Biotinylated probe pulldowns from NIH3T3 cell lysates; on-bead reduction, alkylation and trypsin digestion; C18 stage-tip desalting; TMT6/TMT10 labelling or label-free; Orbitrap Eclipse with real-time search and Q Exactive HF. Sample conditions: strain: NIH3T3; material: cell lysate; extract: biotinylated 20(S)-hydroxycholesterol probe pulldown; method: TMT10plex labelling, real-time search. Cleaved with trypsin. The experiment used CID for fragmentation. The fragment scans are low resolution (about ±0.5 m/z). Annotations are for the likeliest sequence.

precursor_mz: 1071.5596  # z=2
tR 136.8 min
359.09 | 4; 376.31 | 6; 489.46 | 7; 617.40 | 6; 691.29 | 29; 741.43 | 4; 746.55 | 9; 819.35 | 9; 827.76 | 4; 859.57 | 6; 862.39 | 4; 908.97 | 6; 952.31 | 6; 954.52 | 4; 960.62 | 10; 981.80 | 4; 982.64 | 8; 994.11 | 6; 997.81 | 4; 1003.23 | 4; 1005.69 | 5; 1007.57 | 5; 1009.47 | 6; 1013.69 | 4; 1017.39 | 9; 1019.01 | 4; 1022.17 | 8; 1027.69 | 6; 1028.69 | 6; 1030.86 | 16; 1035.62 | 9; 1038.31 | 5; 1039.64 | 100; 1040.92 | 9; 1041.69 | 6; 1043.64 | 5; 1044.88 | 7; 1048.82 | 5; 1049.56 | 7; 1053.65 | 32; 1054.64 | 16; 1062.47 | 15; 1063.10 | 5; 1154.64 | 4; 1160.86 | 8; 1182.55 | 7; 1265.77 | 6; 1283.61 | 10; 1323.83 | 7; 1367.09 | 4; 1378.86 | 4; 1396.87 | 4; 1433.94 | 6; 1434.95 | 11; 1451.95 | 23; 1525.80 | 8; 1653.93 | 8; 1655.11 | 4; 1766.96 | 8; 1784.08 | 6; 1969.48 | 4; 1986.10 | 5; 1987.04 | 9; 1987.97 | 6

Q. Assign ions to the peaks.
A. {"y1": 376.31, "y2": 489.46, "y3": 617.40, "b4": 691.29, "y4": 746.55, "b5": 819.35, "y5": 859.57, "a6": 954.52, "y6": 960.62, "b6": 982.64, "prec-H2O++": 1062.47, "a8": 1154.64, "y8": 1160.86, "b8": 1182.55, "b9-H2O": 1265.77, "b9": 1283.61, "y9": 1323.83, "b10-H2O": 1378.86, "b10": 1396.87, "y10-H2O": 1433.94, "y10-NH3": 1434.95, "y10": 1451.95, "b11": 1525.80, "b12": 1653.93, "b12 isotope": 1655.11, "b13": 1766.96, "y13": 1784.08}

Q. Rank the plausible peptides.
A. (+229.16)-EGC(+57.02)DQYSLTIEQLK(+229.16) [secure]